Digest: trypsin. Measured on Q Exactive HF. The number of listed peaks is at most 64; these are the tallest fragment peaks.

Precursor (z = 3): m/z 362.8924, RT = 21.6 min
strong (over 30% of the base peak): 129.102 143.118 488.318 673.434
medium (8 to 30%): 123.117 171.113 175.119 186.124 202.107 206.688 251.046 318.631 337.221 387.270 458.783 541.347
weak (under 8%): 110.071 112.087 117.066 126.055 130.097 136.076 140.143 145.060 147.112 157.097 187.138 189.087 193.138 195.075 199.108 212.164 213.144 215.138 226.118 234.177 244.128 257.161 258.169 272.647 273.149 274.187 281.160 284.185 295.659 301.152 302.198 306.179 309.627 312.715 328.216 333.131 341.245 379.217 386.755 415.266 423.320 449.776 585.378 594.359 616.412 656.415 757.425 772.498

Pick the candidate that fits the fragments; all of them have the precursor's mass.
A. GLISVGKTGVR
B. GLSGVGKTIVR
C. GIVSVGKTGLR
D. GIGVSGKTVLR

Option B.

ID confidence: 99%
Matched peaks:
112.087,imm R-17
117.066,int SG-28
129.102,int GV-28
143.118,a2
145.060,int SG
157.097,int GV
171.113,b2
175.119,y1
186.124,int GK
215.138,int TI
226.118,int SGV-18
244.128,int SGV
257.161,y2-17
274.187,y2
301.152,int SGVG
328.216,y6-18(2+)
337.221,y6(2+)
386.755,y7(2+)
387.270,y3
415.266,y8(2+)
449.776,y9-18(2+)
458.783,y9(2+)
488.318,y4
616.412,y5
656.415,y6-17
673.434,y6
772.498,y7